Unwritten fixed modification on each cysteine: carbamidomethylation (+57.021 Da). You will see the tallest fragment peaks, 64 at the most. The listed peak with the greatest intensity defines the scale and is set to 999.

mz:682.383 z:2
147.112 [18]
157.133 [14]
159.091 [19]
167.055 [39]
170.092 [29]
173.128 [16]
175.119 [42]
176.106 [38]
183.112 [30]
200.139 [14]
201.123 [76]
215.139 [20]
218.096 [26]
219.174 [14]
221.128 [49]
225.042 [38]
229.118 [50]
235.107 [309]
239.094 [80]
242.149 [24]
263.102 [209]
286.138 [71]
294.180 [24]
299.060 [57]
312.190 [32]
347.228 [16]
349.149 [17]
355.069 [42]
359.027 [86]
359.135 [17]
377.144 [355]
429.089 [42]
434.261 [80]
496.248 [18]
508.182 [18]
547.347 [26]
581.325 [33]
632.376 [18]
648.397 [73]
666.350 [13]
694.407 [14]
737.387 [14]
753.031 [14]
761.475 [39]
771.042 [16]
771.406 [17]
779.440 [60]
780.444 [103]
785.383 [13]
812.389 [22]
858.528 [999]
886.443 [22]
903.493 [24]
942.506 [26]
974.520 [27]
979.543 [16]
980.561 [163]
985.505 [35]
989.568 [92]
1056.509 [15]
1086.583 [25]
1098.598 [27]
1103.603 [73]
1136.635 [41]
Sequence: DLGVTVFIVSTGR [strong]
Modified residues: none
Elemental formula: C61H102N16O19
Theoretical neutral mass: 1362.7507 Da
Explained intensity: 8%
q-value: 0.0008
Order taken from the database: D1-L2, T5-V6, I8-G12
Fragment matches: 175.119: y1; 632.376: y6; 779.440: y7; 979.543: y9; 229.118: b2; 286.138: b3; 201.123: a2

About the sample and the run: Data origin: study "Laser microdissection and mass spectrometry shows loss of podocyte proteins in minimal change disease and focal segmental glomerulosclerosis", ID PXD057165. Sampled organism(s): Homo sapiens. Sample details: material: kidney glomeruli (laser-microdissected, FFPE biopsy); clinical group: control (time zero kidney transplant). The protease here was trypsin. Recorded on Q Exactive.